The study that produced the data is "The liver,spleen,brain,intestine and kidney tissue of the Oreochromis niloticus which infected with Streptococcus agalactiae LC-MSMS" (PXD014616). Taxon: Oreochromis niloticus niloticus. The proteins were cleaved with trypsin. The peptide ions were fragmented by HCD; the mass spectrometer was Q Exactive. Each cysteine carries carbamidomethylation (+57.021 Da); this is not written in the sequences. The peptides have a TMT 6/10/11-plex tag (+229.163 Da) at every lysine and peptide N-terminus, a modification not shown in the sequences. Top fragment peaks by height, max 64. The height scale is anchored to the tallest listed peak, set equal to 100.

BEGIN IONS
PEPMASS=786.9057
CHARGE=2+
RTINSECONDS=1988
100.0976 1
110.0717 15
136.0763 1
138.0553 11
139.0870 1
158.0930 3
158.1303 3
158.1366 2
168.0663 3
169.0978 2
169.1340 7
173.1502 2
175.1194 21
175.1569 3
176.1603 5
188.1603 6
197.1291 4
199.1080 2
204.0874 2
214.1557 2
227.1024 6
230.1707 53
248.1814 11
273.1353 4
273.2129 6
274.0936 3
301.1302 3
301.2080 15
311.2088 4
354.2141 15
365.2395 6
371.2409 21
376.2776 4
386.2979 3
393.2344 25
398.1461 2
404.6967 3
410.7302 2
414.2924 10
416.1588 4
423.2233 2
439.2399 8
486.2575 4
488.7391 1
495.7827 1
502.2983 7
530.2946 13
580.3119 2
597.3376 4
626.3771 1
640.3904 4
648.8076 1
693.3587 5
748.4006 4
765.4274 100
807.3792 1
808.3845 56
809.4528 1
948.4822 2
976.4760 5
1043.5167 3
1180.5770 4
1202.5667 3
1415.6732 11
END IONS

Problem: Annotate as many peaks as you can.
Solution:
765.4274: y7
808.3845: b4
230.1707: cleaved tag
393.2344: b1
371.2409: y3
175.1194: y1
354.2141: y3-NH3
110.0717: imm. H
530.2946: b2
502.2983: a2
169.1340: internal PV-CO
365.2395: a1
227.1024: internal PE
693.3587: b3
976.4760: b6
197.1291: internal PV
1180.5770: y10
416.1588: internal HYD
748.4006: y7-NH3
273.1353: internal HY-CO
597.3376: y5
301.1302: internal HY
1202.5667: b8
1043.5167: y9
158.0930: y1-NH3
169.0978: internal PA
199.1080: internal PE-CO
948.4822: a6
423.2233: internal PEPV
580.3119: y5-NH3
136.0763: imm. Y
488.7391: b6++

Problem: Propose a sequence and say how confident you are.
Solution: YHYDPAPEPVR
Reliability: 0.99

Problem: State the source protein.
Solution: LIM and SH3 domain protein 1 (LASP1, A0A669ELI5), residues 157 to 167.

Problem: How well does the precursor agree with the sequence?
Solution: The theoretical m/z is 786.9040, which gives an error of +2.1 ppm.